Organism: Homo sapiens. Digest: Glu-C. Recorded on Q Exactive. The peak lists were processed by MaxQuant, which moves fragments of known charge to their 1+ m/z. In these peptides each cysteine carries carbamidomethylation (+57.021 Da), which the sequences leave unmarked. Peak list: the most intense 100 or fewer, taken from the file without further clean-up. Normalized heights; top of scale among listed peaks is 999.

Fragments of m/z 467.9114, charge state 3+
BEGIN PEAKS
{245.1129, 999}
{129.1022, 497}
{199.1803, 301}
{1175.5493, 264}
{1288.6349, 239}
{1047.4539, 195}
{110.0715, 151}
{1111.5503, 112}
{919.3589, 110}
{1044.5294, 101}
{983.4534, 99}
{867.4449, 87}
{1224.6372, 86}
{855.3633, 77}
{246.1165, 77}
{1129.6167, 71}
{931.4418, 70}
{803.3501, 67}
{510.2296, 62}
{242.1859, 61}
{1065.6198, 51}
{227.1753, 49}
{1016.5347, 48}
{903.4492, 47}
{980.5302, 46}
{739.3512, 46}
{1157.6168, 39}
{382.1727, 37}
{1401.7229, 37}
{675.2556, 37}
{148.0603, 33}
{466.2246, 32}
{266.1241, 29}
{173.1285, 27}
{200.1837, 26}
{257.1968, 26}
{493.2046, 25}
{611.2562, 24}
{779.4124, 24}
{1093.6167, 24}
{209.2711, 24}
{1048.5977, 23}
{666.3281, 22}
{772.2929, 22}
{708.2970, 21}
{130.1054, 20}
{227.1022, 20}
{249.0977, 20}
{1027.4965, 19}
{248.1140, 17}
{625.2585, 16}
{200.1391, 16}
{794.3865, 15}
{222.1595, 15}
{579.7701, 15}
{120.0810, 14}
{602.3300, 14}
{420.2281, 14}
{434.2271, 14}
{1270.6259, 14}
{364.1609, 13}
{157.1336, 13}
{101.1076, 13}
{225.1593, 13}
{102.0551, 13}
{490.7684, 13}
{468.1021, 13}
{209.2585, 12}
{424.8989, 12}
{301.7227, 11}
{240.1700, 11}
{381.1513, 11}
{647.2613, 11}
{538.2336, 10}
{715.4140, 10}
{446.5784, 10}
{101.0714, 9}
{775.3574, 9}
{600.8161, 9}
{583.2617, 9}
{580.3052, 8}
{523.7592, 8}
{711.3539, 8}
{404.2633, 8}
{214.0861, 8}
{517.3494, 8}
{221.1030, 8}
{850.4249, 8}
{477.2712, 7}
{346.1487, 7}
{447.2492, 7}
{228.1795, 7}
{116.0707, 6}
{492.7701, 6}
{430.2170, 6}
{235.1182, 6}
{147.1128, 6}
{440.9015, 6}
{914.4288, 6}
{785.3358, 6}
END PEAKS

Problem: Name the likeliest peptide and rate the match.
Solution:
* ILKKFM(ox)DQHPE (prob. 99%)

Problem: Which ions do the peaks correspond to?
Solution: 101.0714 = Imm-Q, 101.1076 = Imm-K, 102.0551 = Imm-E, 110.0715 = Imm-H, 120.0810 = Imm-F, 148.0603 = y1, 199.1803 = a2, 200.1837 = a2 M+1, 227.1022 = y2-H2O, 227.1753 = b2, 228.1795 = b2 M+1, 235.1182 = internal HP, 242.1859 = b4^2, 245.1129 = y2, 246.1165 = y2 M+1, 257.1968 = internal KK, 266.1241 = internal QH, 364.1609 = y3-H2O, 381.1513 = internal DQH, 382.1727 = y3, 404.2633 = internal KKF, 430.2170 = y10^3, 446.5784 = prec-CH4SO^3, 493.2046 = y4-NH3, 510.2296 = y4, 517.3494 = internal LKKF, 538.2336 = internal KFM(ox)D, 579.7701 = y9-NH3^2, 625.2585 = y5, 708.2970 = y6-CH4SO, 772.2929 = y6, 855.3633 = y7-CH4SO, 919.3589 = y7, 983.4534 = y8-CH4SO, 1047.4539 = y8, 1093.6167 = b9-CH4SO, 1111.5503 = y9-CH4SO, 1129.6167 = a9, 1157.6168 = b9, 1175.5493 = y9, 1224.6372 = y10-CH4SO, 1270.6259 = y10-H2O, 1288.6349 = y10, 1401.7229 = prec